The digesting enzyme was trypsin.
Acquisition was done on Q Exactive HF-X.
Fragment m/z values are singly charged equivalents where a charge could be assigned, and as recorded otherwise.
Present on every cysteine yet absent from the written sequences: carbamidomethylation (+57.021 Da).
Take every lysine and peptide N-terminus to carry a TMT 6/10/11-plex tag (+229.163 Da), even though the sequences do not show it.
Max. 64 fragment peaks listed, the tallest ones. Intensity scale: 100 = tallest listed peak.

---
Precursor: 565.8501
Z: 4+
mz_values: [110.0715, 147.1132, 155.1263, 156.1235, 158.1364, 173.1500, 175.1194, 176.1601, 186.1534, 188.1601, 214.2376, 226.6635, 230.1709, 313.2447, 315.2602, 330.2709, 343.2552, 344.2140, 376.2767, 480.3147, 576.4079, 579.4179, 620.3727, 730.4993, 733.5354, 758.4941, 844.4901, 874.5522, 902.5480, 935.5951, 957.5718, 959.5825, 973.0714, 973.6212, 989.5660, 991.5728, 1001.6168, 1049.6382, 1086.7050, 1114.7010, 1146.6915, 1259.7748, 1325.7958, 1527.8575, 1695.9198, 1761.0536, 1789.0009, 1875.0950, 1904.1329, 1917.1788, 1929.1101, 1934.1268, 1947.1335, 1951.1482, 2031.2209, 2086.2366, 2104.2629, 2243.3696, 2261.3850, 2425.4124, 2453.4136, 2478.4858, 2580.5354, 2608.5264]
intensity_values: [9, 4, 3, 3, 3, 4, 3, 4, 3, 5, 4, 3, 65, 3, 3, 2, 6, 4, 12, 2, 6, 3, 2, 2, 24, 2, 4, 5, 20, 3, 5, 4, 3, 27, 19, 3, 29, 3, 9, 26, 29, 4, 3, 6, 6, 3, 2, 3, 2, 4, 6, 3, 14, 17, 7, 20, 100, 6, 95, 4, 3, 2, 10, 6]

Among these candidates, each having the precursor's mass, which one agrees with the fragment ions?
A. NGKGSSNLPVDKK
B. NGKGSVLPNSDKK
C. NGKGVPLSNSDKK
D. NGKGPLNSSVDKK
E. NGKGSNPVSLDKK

It's B: NGKGSVLPNSDKK. b and y ions that find a matching peak: 8 for A, 14 for B, 9 for C, 6 for D and 7 for E.

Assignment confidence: 0.99
Identified fragments: y1 +K 376.28; y2 +K 733.54; y4 +SD 935.60; y5 +N 1049.64; y6 +P 1146.69; y7 +L 1259.77; y12 1917.18; b1 +N 344.21; b3 +GK 758.49; b5 +GS 902.55; b6 +V 1001.62; b7 +L 1114.70; b9 +PN 1325.80; b11 +SD 1527.86; a3 730.50; a5 874.55; a6 973.62; a7 1086.71; tag ion 230.17